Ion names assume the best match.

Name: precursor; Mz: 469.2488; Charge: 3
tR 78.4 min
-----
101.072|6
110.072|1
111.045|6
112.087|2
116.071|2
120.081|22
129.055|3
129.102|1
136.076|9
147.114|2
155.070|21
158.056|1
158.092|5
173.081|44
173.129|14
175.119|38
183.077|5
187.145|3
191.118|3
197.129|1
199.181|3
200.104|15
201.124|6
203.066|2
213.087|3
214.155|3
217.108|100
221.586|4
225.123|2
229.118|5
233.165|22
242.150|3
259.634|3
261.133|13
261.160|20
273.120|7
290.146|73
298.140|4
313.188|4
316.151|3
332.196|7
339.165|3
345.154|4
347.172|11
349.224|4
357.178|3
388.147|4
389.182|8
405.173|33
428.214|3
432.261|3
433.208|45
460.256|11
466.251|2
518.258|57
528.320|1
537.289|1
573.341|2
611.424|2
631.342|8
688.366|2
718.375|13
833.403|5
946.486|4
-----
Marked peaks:
175.119 → y1 +R
290.146 → y2 +D
405.173 → y3 +D
518.258 → y4 +I
259.634 → y4++
631.342 → y5 +I
718.375 → y6 +S
833.403 → y7 +D
946.486 → y8 +L
261.160 → b2 +IF
332.196 → b3 +A
460.256 → b4 +Q
573.341 → b5 +L
688.366 → b6 +D
158.092 → y1-NH3
273.120 → y2-NH3
388.147 → y3-NH3
233.165 → a2
432.261 → a4
173.129 → int SI-CO
200.104 → int AQ
201.124 → int SI
203.066 → int DS
214.155 → int QL-CO
229.118 → int LD
242.150 → int QL
298.140 → int LDS-H2O
313.188 → int AQL
316.151 → int LDS
347.172 → int FAQ
357.178 → int QLD
428.214 → int AQLD
101.072 → imm. Q
112.087 → imm. R-NH3
120.081 → imm. F
Peptide call: IFAQLDSIIDDR
Conf.: 99%
Runners-up: none found
Modified residues: none; Mass error: -0.2 ppm; Matched intensity: 59%; Precursor neutral mass: 1404.725 Da; Residues the ladder does not order: I1-F2

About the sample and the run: Derived from Homo sapiens. Sample conditions: material: liver tissue; method: LC-MS/MS, Q Exactive HF. Enzyme used for proteolysis: trypsin. Fragmented by HCD.